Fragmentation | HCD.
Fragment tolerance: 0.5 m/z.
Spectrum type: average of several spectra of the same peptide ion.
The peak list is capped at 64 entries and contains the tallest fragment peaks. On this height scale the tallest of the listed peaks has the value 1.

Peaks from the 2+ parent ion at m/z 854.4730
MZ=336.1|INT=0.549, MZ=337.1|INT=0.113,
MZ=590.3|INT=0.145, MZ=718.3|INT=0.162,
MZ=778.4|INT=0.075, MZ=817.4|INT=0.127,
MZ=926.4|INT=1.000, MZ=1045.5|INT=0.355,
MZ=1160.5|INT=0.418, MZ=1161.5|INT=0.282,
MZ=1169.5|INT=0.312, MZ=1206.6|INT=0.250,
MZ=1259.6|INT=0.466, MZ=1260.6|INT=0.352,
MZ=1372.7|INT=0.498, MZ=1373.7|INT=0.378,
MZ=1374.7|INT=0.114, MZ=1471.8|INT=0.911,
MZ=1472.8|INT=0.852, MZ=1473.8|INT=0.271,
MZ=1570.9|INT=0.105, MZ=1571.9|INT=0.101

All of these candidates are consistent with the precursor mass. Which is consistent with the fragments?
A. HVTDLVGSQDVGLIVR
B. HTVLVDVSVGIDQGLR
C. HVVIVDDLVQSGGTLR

Candidate C, HVVIVDDLVQSGGTLR.

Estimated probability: 0.99
Fragment matches:
336.1: b3
590.3: y6
718.3: y7
778.4: b7
817.4: y8
1045.5: y10
1160.5: y11
1161.5: y11 13C
1259.6: y12
1260.6: y12 13C
1372.7: y13
1373.7: y13 13C
1471.8: y14
1472.8: y14 13C
1570.9: y15
1571.9: y15 13C